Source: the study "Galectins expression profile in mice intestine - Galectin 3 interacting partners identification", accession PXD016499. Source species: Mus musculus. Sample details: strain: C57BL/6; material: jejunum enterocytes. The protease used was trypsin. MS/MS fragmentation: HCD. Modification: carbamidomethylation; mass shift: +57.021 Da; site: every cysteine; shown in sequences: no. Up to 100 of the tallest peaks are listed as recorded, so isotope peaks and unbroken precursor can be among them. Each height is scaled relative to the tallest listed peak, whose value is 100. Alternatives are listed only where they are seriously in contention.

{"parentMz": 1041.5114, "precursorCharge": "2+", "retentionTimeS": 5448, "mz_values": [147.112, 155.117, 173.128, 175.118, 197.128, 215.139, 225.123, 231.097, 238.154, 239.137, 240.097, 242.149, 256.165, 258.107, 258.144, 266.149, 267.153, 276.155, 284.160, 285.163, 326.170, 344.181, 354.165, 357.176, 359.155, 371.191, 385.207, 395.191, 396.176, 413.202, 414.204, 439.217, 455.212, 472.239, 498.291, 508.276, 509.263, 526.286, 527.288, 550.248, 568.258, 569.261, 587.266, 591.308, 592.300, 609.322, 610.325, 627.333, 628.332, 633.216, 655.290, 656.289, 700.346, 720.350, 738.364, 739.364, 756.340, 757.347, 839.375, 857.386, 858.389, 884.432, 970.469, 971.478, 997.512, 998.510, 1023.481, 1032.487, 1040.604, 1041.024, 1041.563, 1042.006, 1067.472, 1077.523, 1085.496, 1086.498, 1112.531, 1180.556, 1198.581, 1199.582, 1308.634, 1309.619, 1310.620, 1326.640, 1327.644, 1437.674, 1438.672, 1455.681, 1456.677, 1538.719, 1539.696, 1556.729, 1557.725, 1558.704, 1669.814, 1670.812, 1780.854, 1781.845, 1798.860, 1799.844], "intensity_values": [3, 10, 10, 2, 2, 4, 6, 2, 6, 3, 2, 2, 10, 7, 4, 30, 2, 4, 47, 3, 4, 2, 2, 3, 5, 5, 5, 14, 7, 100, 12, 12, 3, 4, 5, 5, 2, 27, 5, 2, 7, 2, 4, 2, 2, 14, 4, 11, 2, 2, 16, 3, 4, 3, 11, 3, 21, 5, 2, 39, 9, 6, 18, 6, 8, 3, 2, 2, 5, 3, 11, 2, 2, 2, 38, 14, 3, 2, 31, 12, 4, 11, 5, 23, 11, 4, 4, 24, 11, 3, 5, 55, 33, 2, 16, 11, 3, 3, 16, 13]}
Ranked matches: unknown
Precursor neutral mass: 2081.008 Da